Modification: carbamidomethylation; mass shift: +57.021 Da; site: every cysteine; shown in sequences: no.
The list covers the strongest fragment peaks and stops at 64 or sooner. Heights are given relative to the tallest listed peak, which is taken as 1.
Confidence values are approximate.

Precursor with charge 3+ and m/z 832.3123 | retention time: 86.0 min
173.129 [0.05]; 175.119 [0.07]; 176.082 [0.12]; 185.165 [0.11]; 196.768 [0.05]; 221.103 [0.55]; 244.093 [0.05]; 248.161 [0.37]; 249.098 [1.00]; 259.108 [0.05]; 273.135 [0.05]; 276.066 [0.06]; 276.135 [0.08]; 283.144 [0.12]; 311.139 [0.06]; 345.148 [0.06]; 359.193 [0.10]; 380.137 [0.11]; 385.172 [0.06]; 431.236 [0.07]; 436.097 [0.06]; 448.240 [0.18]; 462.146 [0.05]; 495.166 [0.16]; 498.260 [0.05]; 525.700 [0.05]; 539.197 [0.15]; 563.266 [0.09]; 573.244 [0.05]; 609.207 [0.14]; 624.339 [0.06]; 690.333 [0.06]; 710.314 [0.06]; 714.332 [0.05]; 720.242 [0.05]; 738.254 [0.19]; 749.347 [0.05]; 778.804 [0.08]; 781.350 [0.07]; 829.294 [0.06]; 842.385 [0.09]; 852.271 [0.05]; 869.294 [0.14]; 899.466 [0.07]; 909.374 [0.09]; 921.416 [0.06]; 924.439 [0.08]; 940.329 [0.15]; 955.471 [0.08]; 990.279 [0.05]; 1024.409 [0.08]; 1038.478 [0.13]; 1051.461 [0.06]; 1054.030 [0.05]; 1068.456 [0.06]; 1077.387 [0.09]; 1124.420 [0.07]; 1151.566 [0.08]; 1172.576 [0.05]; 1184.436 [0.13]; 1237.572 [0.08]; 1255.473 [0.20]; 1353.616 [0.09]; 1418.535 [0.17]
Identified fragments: a2 221.103, internal-NE 244.093, y2 248.161, b2 249.098, y5-H2O++ 273.135, internal-CD 276.066, y3-H2O 359.193, b3 380.137, internal-CDC 436.097, y4 448.240, internal-DCW 462.146, b4 495.166, b9++ 539.197, y5 563.266, b5 609.207, b6-H2O 720.242, b6 738.254, y6 749.347, b7-NH3 852.271, b7 869.294, y7 909.374, b8 940.329, y8 1024.409, b9 1077.387, y9 1184.436, y10 1255.473, y11 1418.535
Potential peptides:
1. [-17.0265]-QHMDNEMAHYACDCWDAETK (near certain, 99%)
Modifications: cyclisation to pyroglutamate on the N-terminus; Chemical formula: C102H143N29O37S4; Precursor mass error: +2.7 ppm; Share of listed intensity explained: 64%; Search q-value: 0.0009; Measured neutral mass: 2493.915 Da

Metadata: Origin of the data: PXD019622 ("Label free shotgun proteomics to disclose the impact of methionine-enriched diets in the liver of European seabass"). Source organism: Dicentrarchus labrax. The sample: material: liver; time: 85 days of feeding. The digesting enzyme was trypsin. Analysis was carried out on Q Exactive.